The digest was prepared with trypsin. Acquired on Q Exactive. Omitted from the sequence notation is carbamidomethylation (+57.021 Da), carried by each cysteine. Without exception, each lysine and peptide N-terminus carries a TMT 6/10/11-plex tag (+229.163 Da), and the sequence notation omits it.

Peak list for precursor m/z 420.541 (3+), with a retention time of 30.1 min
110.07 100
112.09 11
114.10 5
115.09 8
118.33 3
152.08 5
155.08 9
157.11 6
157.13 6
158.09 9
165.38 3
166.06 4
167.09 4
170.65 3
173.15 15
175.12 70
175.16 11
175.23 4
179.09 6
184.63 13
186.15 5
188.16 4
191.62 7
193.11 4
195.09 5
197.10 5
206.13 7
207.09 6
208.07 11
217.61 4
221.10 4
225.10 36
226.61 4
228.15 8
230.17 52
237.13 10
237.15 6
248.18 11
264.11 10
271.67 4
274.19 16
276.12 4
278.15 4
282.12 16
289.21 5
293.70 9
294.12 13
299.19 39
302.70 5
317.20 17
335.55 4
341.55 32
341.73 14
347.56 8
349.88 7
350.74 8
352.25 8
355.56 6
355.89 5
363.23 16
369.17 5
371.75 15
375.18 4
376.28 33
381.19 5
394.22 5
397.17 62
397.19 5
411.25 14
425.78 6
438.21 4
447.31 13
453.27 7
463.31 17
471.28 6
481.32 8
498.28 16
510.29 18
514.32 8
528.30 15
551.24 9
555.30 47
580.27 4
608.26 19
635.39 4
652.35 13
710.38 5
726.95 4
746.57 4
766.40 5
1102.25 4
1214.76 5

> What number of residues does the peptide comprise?
Its length is 10 residues.

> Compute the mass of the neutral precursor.
With 1.00728 as the proton mass, (m/z − 1.00728) × 3 = 1258.601 Da.

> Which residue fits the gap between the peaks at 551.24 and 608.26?
A residue mass of 57.02, that of glycine (G), matches the observed gap of 57.02.

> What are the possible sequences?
{"S(+79.97)PGGPGSHVR": "99%"}

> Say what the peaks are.
immonium H = 110.07, immonium R-NH3 = 112.09, y1-H2O = 157.11, y1-NH3 = 158.09, y1 = 175.12, y3 2+ = 206.13, intact tag = 230.17, GSH-H2O internal = 264.11, y2 = 274.19, y5 2+ = 278.15, GSH internal = 282.12, a1 = 369.17, GSHV internal = 381.19, y3-NH3 = 394.22, b1 = 397.17, y3 = 411.25, b3-H3PO4 = 453.27, y4 = 498.28, b4-H3PO4 = 510.29, b3 = 551.24, y5 = 555.30, a4 = 580.27, b4 = 608.26, y6 = 652.35, y8 = 766.40

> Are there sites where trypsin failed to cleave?
Zero missed sites.

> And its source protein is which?
Tripartite motif-containing protein 3 (TRIM3, O75382), residues 437 to 446.

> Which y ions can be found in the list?
y1, y2, y3, y4, y5, y6 and y8.

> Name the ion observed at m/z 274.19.
m/z 274.19, ion y2, the last 2 residues (VR), charge 1+.